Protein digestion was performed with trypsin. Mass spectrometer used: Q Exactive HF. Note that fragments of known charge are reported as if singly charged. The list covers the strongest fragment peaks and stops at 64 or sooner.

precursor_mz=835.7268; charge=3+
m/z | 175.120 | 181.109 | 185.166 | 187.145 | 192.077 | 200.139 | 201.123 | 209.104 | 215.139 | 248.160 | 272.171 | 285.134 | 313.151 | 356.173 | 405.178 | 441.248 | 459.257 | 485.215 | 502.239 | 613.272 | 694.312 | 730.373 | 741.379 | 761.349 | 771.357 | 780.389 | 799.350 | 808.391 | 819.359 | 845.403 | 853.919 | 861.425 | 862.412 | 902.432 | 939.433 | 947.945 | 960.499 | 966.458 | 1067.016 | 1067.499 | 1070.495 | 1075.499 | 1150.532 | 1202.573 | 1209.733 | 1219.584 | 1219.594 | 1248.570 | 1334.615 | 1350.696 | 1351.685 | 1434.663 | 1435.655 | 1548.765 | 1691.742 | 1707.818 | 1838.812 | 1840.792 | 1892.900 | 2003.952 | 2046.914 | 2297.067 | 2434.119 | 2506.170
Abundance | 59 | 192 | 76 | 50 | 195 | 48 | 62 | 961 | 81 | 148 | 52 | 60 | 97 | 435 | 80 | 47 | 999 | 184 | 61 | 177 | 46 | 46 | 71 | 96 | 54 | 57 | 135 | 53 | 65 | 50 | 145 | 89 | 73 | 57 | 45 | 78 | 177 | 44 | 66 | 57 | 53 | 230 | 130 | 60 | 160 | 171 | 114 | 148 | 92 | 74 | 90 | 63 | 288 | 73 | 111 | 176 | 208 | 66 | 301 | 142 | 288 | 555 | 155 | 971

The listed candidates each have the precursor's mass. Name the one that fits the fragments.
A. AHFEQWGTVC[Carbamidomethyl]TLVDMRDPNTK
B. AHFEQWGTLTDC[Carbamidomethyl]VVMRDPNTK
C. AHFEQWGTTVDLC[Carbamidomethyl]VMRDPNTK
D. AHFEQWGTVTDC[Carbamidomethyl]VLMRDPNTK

B, i.e. AHFEQWGTLTDC[Carbamidomethyl]VVMRDPNTK. The b and y ions that match come to 17 for A, 22 for B, 18 for C and 17 for D.

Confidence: 99%
Ions assigned:
459.257 y4
209.104 b2
2297.067 y19
356.173 b3
1892.900 y16
1435.655 y12
2046.914 b17
1075.499 y18^2
181.109 a2
485.215 b4
613.272 b5
960.499 y8
2434.119 y20
248.160 y2
853.919 y15^2
2003.952 y17-NH3
799.350 b6
1219.594 y10
313.151 internal-PNT
1334.615 y11
861.425 y7
215.139 internal-TL
405.178 internal-FEQ
1548.765 y13
1202.573 y10-NH3
285.134 internal-HF
771.357 a6
1070.495 b9
187.145 internal-TL-CO
845.403 y15-NH3^2
441.248 y4-H2O
730.373 y6
966.458 b16^2